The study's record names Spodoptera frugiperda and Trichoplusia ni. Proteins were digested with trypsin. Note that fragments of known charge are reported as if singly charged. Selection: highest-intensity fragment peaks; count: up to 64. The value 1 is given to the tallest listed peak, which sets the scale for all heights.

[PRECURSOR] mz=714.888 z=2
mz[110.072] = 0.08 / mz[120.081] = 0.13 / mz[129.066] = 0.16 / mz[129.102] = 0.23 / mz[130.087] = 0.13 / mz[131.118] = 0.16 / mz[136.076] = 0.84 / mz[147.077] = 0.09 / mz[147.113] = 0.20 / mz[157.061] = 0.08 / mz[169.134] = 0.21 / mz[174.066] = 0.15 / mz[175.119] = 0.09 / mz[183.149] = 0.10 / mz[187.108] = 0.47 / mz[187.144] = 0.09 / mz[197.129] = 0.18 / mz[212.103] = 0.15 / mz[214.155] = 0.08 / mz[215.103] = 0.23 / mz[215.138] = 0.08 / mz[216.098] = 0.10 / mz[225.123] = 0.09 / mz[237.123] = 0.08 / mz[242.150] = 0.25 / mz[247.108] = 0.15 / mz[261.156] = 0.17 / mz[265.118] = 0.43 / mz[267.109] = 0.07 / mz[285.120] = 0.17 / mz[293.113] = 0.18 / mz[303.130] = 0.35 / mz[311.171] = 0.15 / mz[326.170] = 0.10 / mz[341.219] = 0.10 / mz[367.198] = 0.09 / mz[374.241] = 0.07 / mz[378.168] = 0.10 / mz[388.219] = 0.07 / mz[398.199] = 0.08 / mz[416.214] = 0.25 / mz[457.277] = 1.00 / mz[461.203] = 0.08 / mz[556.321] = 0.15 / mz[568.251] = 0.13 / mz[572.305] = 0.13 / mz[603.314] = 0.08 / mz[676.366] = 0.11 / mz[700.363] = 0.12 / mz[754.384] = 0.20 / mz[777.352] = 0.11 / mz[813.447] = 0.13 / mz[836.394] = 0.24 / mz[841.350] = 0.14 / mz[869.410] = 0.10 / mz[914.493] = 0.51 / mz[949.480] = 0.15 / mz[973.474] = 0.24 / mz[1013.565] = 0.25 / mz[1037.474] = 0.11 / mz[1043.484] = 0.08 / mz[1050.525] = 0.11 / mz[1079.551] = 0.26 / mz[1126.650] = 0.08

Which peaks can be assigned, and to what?
* 129.10 = y1-18
* 130.09 = y1-17
* 147.08 = a2
* 147.11 = y1
* 157.06 = b2-18
* 285.12 = b3-18
* 303.13 = b3
* 311.17 = int. PNV
* 341.22 = int. QLV
* 388.22 = a4
* 398.20 = b4-18
* 416.21 = b4
* 457.28 = y4
* 572.31 = y5
* 700.36 = y6
* 813.45 = y7
* 914.49 = y8
* 1013.57 = y9
* 1126.65 = y10

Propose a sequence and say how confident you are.
SSQLVTLQDPNVK
Confidence: almost certain, 99%

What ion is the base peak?
m/z 457.277 is labelled y4, which refers to the last 4 residues (PNVK), charge 1+.

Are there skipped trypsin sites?
Zero missed sites.